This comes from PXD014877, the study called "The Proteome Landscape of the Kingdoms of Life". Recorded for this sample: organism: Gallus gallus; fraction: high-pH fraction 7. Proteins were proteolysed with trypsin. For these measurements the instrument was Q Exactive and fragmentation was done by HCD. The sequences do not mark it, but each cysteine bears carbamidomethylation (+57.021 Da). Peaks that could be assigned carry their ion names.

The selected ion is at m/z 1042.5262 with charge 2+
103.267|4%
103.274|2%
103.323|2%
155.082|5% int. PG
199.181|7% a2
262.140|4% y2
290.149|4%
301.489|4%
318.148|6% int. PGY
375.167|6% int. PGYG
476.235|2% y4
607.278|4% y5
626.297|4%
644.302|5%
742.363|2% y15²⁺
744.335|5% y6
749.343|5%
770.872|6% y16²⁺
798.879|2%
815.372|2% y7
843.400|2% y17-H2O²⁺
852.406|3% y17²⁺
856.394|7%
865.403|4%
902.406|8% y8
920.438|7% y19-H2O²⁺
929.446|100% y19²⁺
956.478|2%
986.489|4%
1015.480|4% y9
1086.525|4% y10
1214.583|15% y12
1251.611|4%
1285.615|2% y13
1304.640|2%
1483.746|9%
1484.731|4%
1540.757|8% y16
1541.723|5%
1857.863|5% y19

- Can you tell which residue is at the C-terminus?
  The residue is lysine (K).

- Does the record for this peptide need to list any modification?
  No modification to report.

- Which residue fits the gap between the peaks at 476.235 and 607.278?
  That is a gap of 131.043, so it matches methionine (M) (residue mass 131.040).

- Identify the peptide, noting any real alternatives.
  1. IIPGYGPTAGAAISAHMDVDK (confidence 99%)